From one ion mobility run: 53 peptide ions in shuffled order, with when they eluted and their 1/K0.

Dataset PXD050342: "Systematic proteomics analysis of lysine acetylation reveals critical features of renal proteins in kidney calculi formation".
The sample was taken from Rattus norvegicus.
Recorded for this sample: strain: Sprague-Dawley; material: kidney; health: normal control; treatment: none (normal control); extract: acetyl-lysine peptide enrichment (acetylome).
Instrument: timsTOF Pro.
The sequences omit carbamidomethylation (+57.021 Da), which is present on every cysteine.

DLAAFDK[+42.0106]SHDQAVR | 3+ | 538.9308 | 25.4 min | 0.832
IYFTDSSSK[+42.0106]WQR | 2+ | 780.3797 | 34.4 min | 1.053
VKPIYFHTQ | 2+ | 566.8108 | 18.4 min | 0.924
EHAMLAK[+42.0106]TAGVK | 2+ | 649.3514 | 16.3 min | 0.958
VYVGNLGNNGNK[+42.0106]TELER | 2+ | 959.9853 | 28.2 min | 1.158
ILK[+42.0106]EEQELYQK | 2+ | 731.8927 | 24.9 min | 1.029
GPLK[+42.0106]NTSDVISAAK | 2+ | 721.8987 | 27.1 min | 1.025
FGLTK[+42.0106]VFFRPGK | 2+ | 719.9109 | 45.2 min | 1.047
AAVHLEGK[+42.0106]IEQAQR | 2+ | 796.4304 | 21.8 min | 1.071
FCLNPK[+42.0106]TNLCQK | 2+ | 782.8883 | 33.7 min | 1.066
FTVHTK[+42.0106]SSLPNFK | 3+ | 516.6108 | 30.3 min | 0.819
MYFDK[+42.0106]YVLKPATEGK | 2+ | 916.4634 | 40.0 min | 1.201
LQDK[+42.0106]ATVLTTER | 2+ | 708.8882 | 26.3 min | 1.016
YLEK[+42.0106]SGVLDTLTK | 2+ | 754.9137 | 42.8 min | 1.041
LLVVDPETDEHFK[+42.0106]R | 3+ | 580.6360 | 33.7 min | 0.877
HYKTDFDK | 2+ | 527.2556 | 9.6 min | 0.890
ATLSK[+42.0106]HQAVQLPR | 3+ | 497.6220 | 21.6 min | 0.882
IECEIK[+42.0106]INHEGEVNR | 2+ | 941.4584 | 19.9 min | 1.153
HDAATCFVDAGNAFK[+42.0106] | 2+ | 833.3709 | 38.1 min | 1.063
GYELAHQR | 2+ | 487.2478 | 8.3 min | 0.860
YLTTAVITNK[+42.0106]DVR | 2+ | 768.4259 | 33.9 min | 1.073
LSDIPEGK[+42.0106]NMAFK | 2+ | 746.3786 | 33.6 min | 1.019
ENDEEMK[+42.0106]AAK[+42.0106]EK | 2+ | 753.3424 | 14.0 min | 1.021
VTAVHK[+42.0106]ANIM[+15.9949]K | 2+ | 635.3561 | 10.1 min | 0.966
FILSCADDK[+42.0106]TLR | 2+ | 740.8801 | 37.3 min | 1.023
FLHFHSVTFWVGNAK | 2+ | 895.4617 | 42.2 min | 1.162
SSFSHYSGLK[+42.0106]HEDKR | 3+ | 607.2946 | 10.5 min | 0.881
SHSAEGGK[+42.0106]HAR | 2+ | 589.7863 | 4.4 min | 0.940
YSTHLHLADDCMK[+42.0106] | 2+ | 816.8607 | 24.6 min | 1.083
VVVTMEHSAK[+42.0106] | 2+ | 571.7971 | 17.8 min | 0.893
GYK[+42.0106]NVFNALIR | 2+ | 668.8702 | 49.9 min | 0.979
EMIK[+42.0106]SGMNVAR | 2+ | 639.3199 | 23.4 min | 0.981
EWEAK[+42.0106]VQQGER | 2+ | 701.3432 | 20.6 min | 0.975
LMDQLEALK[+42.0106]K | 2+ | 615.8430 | 39.1 min | 0.938
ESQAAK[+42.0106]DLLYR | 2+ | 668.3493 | 29.5 min | 0.977
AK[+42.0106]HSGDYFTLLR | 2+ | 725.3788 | 35.5 min | 1.038
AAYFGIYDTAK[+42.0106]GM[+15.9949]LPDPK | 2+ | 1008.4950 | 46.0 min | 1.197
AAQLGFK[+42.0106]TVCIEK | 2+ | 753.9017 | 38.1 min | 1.050
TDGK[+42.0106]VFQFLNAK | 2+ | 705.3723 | 46.5 min | 1.000
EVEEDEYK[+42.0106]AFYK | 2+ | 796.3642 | 32.0 min | 1.073
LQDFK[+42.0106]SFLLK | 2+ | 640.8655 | 51.3 min | 0.982
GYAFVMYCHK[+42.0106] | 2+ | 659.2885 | 37.0 min | 1.000
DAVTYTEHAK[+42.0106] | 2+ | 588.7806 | 15.8 min | 0.912
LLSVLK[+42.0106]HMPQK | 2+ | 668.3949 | 32.0 min | 1.007
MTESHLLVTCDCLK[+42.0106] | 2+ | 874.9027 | 36.9 min | 1.111
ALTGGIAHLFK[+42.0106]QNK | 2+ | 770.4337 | 37.0 min | 1.119
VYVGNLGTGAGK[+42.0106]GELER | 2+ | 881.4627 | 31.5 min | 1.124
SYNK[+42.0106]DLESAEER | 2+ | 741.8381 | 17.6 min | 1.003
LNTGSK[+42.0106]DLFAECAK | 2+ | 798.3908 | 31.9 min | 1.064
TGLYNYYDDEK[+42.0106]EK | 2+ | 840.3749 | 27.5 min | 1.087
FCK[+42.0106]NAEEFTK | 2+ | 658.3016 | 22.7 min | 1.000
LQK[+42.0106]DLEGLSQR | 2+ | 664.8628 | 26.8 min | 0.975
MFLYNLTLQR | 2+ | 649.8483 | 48.6 min | 0.979